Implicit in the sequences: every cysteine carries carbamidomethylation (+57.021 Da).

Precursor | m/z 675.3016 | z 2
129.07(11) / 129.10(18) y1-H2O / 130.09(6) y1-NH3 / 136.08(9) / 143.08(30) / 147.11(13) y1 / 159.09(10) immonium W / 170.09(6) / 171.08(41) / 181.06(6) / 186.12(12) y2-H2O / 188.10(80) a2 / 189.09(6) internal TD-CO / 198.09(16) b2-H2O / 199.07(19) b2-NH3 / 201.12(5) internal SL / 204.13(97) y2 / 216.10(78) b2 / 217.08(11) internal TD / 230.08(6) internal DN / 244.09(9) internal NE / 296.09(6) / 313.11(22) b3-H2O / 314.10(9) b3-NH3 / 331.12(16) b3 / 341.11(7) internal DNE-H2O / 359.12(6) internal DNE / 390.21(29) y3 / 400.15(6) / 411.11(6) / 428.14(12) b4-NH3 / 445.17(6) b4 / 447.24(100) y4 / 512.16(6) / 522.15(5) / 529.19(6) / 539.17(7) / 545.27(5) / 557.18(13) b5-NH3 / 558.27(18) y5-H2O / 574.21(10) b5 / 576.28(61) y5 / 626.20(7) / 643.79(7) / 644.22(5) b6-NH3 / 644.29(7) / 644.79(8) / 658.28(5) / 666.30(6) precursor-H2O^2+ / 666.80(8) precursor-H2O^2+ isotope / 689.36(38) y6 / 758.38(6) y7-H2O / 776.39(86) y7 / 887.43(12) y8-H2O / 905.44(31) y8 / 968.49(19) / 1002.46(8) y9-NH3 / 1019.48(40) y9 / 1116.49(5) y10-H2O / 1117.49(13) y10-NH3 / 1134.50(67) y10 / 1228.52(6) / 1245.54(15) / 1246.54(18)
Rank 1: NTDNESLEGWGK
Chance of being right: 99%
Mods: none | Formula: C56H84N16O23 | Theoretical neutral mass: 1348.5895 Da | Mass error: -0.6 ppm | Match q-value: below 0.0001 | Observed mass: 1348.589 Da | Order not fixed by the main ion series: N1-T2

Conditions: The biological material was derived from Prevotella intermedia ATCC 25611 = DSM 20706. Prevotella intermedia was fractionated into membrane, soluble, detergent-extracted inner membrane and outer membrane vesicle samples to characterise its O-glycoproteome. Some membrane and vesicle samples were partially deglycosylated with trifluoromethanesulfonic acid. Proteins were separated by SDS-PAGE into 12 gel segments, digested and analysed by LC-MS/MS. Recorded for this sample: strain: ATCC 25611. Digestion was done with trypsin. MS/MS acquired on Orbitrap Fusion Lumos.